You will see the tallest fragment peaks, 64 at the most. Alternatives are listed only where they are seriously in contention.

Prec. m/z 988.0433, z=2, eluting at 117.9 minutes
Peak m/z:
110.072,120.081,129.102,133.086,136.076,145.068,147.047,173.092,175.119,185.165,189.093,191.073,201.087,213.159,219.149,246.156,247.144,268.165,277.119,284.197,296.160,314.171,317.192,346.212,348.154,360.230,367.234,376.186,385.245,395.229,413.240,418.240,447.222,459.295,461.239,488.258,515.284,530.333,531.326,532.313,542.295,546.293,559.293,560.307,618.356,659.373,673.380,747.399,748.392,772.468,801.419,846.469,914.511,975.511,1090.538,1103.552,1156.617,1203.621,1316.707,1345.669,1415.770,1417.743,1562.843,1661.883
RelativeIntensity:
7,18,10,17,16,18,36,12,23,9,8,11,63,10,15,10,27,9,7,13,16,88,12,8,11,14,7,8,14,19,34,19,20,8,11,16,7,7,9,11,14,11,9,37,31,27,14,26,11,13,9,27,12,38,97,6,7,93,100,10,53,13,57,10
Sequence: EALVFVLIDEVESLTAAR (very strong)
Protein: Pachytene checkpoint protein 2 homolog (Trip13, Q3UA06); Position in protein: 244-261; Stretches of unproven order: E1-A2
Labelled peaks: Imm-F (120.081), a2+ (173.092), y1+ (175.119), internal LV-CO (185.165), b2+ (201.087), internal LV (213.159), internal VF-CO (219.149), y2+ (246.156), internal VF (247.144), internal ALV (284.197), b3-H2O+ (296.160), b3+ (314.171), y3+ (317.192), internal VFV (346.212), internal LVF (360.230), a4+ (385.245), b4-H2O+ (395.229), b4+ (413.240), y4+ (418.240), internal LVFV (459.295), y9++ (488.258), y5+ (531.326), a5+ (532.313), b5-H2O+ (542.295), b5+ (560.307), y6+ (618.356), b6+ (659.373), y7+ (747.399), y8+ (846.469), y17-H2O++ (914.511), y9+ (975.511), y10+ (1090.538), y11+ (1203.621), y12+ (1316.707), y13+ (1415.770), y14+ (1562.843)

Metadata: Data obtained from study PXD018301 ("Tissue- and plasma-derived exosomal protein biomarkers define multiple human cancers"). The study covers Homo sapiens and Mus musculus. Experimental condition: strain: 4T1 (breast cancer cell line); material: exosomes from cell culture supernatant; extract: sequential ultracentrifugation, tryptic digest. The peptides come from proteins digested with trypsin. Peptide fragmentation: HCD.